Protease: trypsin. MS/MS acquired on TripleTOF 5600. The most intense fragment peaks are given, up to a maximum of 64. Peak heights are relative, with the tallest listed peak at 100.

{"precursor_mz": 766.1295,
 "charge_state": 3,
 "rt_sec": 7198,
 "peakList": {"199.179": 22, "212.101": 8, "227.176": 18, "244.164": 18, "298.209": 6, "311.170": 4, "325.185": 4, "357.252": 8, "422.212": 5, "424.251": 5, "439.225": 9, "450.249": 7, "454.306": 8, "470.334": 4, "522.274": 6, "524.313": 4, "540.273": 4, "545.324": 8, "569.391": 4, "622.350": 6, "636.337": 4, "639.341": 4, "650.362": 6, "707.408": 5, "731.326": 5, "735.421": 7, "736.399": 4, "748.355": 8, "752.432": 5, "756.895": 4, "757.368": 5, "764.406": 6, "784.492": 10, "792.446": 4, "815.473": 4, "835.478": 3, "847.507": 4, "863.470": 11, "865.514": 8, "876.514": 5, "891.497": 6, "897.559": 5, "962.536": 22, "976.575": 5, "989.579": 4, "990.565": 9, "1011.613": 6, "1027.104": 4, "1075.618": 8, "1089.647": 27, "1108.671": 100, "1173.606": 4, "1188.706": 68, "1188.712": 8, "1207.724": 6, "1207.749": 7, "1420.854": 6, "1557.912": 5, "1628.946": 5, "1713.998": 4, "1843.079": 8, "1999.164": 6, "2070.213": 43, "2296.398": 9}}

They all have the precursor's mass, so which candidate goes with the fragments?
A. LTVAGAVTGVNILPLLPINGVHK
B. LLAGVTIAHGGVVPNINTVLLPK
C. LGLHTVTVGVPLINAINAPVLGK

It's B: LLAGVTIAHGGVVPNINTVLLPK. Matching b and y ions: 1 for A, 25 for B and 1 for C.

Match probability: 99%
Ions assigned: 199.179 a2, 212.101 int(PN), 227.176 b2, 244.164 y2, 298.209 b3, 311.170 int(VPN), 325.185 int(PNI), 357.252 y3, 454.306 b5, 470.334 y4, 540.273 int(PNINT), 545.324 b12 2+, 569.391 y5, 639.341 int(PNINTV), 784.492 y7, 876.514 b9, 897.559 y8, 990.565 b11, 1011.613 y9, 1027.104 b21 2+, 1075.618 b22 2+, 1089.647 b12, 1108.671 y10, 1188.712 b13, 1207.749 y11, 1420.854 y14, 1557.912 y15, 1628.946 y16, 1843.079 y18, 1999.164 y20, 2070.213 y21